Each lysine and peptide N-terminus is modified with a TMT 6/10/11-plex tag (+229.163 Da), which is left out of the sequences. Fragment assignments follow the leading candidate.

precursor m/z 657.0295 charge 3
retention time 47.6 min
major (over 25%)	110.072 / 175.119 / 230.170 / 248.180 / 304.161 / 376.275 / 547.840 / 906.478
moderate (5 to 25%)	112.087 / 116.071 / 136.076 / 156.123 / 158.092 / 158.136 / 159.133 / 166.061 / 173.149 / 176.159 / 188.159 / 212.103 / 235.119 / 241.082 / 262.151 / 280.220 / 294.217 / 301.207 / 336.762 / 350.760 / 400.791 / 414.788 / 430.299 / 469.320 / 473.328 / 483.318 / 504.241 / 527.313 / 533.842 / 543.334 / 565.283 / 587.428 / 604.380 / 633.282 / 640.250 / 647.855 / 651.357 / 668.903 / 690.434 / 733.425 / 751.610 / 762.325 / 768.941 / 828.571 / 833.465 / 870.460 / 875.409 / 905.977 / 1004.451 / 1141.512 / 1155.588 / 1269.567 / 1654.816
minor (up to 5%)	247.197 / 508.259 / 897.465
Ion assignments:
y1 175.119
y2 304.161
y4 504.241
y5 633.282
y6 762.325
y7 875.409
y8 1004.451
y9 1141.512
y10 1269.567
b1 587.428
b1(2+) 294.217
b2(2+) 350.760
b3 828.571
b3(2+) 414.788
b4(2+) 483.318
b5(2+) 547.840
b6(2+) 604.380
b7(2+) 668.903
b8(2+) 733.425
b9(2+) 768.941
b10(2+) 833.465
y1-NH3 158.092
parent-NH3(3+) 651.357
Imm-H 110.072
Imm-R-NH3 112.087
tag ion 230.170
Rank 1: KLQHELEEAEER
Posterior probability: 0.50
Other possibilities: KIQHELEEAEER (prob. 0.50)
The sequence fits with Ile and with Leu.

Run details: Organism(s): Equus caballus. Snap-frozen gluteal muscle in RIPA buffer; FASP trypsin digest; C18 desalting; TMT10 labelling, pooled; OFFGEL fractionation into 12 fractions; EASY-nLC 1200 C18 nano-LC; Q Exactive HF-X, top 20 HCD. Recorded for this sample: strain: Warmblood; material: gluteus medius muscle; mixed groups: myofibrillar myopathy and control horses in one TMT10 set; extract: RIPA buffer protein extract, tryptic peptides. Enzyme: trypsin.